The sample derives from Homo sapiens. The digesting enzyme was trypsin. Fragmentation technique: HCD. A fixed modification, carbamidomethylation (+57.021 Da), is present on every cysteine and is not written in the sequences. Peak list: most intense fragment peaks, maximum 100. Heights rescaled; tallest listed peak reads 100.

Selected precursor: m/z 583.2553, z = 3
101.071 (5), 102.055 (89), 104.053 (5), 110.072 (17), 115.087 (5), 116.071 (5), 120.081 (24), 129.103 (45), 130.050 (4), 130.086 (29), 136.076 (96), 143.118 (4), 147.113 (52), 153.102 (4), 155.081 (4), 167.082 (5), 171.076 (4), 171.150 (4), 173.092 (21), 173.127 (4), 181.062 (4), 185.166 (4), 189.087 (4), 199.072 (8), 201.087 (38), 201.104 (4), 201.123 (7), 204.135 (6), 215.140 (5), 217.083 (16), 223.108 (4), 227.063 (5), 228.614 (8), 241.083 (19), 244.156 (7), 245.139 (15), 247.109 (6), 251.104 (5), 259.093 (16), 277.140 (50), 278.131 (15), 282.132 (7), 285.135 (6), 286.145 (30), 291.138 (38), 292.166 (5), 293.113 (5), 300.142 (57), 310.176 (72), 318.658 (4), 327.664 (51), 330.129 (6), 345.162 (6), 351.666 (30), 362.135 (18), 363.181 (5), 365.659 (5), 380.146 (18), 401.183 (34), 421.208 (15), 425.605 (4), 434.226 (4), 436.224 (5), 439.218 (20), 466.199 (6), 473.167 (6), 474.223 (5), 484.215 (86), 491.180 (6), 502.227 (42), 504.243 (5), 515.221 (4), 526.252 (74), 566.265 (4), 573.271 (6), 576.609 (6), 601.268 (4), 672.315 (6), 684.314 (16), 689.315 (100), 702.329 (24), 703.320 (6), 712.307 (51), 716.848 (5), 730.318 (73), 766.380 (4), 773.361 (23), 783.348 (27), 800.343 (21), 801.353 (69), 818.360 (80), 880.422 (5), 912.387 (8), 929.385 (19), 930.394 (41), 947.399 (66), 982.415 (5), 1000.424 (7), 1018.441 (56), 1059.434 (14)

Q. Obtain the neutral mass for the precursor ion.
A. By the relation M = (m/z − 1.00728) × 3, M is 1746.744 Da.

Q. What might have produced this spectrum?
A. EDRTPMAEEYSEYK - confident, 99%

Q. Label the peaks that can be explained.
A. y5 689.32, imm. Y 136.08, a1 102.06, b4-H2O 484.22, y6 818.36, y4 526.25, b6 730.32, y2 310.18, b7 801.35, y7 947.40, b5^2+ 300.14, y8 1018.44, y1 147.11, b6-H2O 712.31, y1-H2O 129.10, b4 502.23, b8 930.39, b5-H2O^2+ 291.14, AE internal 201.09, b3 401.18, y1-NH3 130.09, b7-H2O 783.35, a6 702.33, a7 773.36, AE-CO internal 173.09, y6-H2O 800.34, y3 439.22, y7-H2O 929.39, EE-H2O internal 241.08, EYS internal 380.15, EYS-H2O internal 362.14, EE internal 259.09, a2 217.08, y3-H2O 421.21, b9 1059.43, b8-H2O 912.39, y8-H2O 1000.42, AEE internal 330.13, y5^2+ 345.16, YS internal 251.10, imm. M 104.05, y2-H2O 292.17, EY internal 293.11, b6^2+ 365.66, b2-H2O 227.06, YS-CO internal 223.11

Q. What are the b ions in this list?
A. b3, b4, b5, b6, b7, b8 and b9.

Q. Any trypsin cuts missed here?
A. Count: 1. Location: after R3.

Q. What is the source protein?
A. Protein FAM13A (FAM13A, O94988), residues 987 to 1000.